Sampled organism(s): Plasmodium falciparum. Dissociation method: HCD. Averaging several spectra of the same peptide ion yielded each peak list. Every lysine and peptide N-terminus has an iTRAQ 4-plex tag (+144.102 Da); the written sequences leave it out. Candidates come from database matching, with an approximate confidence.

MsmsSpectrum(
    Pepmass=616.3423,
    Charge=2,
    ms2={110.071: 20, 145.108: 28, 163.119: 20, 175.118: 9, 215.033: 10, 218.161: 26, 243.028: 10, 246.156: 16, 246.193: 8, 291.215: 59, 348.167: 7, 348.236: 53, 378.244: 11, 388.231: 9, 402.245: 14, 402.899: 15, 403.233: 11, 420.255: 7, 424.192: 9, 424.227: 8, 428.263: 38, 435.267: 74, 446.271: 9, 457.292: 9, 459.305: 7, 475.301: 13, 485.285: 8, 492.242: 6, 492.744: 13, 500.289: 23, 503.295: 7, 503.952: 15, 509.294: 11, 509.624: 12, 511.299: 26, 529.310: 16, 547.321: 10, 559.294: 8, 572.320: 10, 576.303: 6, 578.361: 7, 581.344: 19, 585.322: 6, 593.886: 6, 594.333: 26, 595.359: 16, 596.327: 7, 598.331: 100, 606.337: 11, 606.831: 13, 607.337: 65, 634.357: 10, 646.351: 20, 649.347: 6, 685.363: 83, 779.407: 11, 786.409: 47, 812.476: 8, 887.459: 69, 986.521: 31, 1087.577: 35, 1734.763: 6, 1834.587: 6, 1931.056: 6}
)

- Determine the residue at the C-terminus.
  K, that is, lysine.

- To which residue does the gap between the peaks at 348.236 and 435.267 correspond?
  A gap of 87.031 fits serine (S), residue mass 87.032.

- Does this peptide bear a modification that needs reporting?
  None to report.

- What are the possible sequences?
  TVTTSYSGK
Estimated probability: 0.99
Other contenders: none found

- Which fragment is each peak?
  145.11 is whole tag; 218.16 is a1+; 246.16 is b1+; 291.22 is y1+; 348.24 is y2+; 428.26 is b3-H2O+; 435.27 is y3+; 446.27 is b3+; 529.31 is b4-H2O+; 547.32 is b4+; 598.33 is y4+; 607.34 is prec-H2O++; 634.36 is b5+; 685.36 is y5+; 779.41 is b6-H2O+; 786.41 is y6+; 887.46 is y7+; 986.52 is y8+

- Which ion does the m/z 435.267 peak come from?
  The ion y3+ gives the peak at m/z 435.267; it corresponds to the last 3 residues (SGK), charge 1+.

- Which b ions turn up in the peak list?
  b1, b3, b4 and b5.